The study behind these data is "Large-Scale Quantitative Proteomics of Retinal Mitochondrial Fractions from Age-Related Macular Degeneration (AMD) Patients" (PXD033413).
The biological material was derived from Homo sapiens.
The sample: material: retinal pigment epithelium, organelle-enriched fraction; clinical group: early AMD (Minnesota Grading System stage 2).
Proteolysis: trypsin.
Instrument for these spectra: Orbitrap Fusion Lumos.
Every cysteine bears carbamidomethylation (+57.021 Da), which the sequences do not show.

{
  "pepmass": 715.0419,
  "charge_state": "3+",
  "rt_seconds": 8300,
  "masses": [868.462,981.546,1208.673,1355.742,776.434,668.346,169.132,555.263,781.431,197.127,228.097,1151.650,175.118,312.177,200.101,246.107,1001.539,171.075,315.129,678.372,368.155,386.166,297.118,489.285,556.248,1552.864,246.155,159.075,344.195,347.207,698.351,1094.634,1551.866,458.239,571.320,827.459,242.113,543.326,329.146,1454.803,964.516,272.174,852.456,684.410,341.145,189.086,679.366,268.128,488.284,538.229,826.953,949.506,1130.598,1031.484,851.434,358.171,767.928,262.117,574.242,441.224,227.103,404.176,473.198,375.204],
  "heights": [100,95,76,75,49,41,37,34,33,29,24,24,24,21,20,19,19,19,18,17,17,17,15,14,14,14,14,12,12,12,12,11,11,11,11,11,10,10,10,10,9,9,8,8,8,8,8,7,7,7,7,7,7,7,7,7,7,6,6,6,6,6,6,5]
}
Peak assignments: 175.118 = y1 +R; 312.177 = y2 +H; 441.224 = y3 +E; 555.263 = y4 +N; 668.346 = y5 +I; 781.431 = y6 +L; 868.462 = y7 +S; 981.546 = y8 +L; 1094.634 = y9 +I; 1151.650 = y10 +G; 1208.673 = y11 +G; 1355.742 = y12 +F; 678.372 = y12^2; 1454.803 = y13 +V; 1551.866 = y14 +P; 776.434 = y14^2; 826.953 = y15^2 +T; 949.506 = y18^2 +SAS; 246.107 = b3 +SGT; 404.176 = b5 +SA; 538.229 = y4-17; 851.434 = y7-17; 964.516 = y8-17; 767.928 = y14-17^2; 228.097 = b3-18; 315.129 = b4-18; 386.166 = b5-18; 473.198 = b6-18; 574.242 = b7-18; 1031.484 = b12-18; 159.075 = internal-GT; 169.132 = internal-PV-28; 171.075 = internal-TS-18; 189.086 = internal-TS; 197.127 = internal-PV; 262.117 = internal-FGG; 344.195 = internal-PVF; 375.204 = internal-FGGI; 458.239 = internal-PVFGG; 571.320 = internal-PVFGGI; 827.459 = y15^2+i; 1552.864 = y14+i
Ranking:
#1 SGTSASTPVFGGILSLINEHR 0.99
Theoretical neutral mass: 2142.1069 Da; Precursor mass error: -1.4 ppm; Cleavages seen: 17 of 20; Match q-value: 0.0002; Precursor neutral mass: 2142.104 Da; Stretches of unproven order: S1-T3, S4-A5